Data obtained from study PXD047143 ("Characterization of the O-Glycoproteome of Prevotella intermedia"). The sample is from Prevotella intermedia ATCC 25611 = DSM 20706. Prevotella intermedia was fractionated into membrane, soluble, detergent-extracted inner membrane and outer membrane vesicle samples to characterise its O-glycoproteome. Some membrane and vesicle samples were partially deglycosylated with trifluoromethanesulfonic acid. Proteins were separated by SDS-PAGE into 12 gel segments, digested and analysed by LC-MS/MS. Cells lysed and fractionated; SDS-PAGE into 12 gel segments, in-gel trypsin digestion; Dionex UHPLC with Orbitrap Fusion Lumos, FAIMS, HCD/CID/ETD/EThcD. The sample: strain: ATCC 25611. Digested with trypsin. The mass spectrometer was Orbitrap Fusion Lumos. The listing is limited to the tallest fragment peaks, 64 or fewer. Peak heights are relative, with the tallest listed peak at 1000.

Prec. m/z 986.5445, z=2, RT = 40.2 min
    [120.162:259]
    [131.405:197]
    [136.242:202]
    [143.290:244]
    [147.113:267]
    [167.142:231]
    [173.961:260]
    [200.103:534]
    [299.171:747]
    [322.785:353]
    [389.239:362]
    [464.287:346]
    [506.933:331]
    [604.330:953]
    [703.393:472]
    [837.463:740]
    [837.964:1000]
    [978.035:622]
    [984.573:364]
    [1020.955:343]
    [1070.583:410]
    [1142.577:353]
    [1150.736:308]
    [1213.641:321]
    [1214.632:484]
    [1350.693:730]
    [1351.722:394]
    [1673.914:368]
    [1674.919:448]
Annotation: [(147.113, "y1+ +K"), (389.239, "y3+ +LE"), (604.330, "y6+ +GTG"), (703.393, "y7+ +V"), (984.573, "y10+ +API"), (1213.641, "y12+ +ND"), (1350.693, "y13+ +H"), (1673.914, "y16+ +PLL"), (837.463, "y16++"), (200.103, "b2+ +QA"), (299.171, "b3+ +V"), (1351.722, "b13-NH3+"), (978.035, "prec-NH3++"), (837.964, "y16++ isotope"), (1674.919, "y16+ isotope")]
What it could be:
1. QAVPLLHNDAPIVGTGLEK, 99%
Precursor error: -2.3 ppm
Intensity explained: 66%
Cleavages seen: 9 of 18
Protein match: DNA-directed RNA polymerase (rpoB, K4LMZ7)
Neutral mass: 1971.074 Da
Order not fixed by the main ion series: Q1-A2, P4-L6, N8-D9, A10-I12, G14-G16, L17-E18